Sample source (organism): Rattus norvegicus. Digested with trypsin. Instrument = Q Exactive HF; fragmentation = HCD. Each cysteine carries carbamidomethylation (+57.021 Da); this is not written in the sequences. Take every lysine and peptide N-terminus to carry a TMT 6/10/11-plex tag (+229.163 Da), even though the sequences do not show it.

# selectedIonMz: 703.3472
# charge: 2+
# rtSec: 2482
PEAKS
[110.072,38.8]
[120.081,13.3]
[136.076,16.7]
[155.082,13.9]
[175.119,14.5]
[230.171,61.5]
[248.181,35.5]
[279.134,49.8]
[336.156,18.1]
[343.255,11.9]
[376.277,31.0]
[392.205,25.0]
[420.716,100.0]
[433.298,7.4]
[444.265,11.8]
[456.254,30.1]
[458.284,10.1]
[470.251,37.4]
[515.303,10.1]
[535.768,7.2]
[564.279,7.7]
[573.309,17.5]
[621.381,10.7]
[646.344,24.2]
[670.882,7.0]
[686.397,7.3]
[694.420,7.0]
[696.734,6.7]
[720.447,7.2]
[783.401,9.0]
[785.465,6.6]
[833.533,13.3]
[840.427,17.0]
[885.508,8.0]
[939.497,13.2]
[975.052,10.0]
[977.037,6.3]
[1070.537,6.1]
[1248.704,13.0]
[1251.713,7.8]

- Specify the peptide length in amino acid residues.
  Length: 11 residues.

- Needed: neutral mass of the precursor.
  1404.680 Da, found by subtracting 1.00728 from the m/z and multiplying the difference by 2.

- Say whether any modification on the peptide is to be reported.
  The answer is no.

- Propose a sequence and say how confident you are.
    VDAMHGVMGPY (0.99)

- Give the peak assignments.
  279.134: y2, 336.156: y3, 444.265: b2, 515.303: b3, 646.344: b4, 783.401: b5, 392.205: b5++, 840.427: b6, 420.716: b6++, 939.497: b7, 470.251: b7++, 1070.537: b8, 535.768: b8++, 564.279: b9++, 155.082: internal GP, 110.072: imm H, 136.076: imm Y, 230.171: intact tag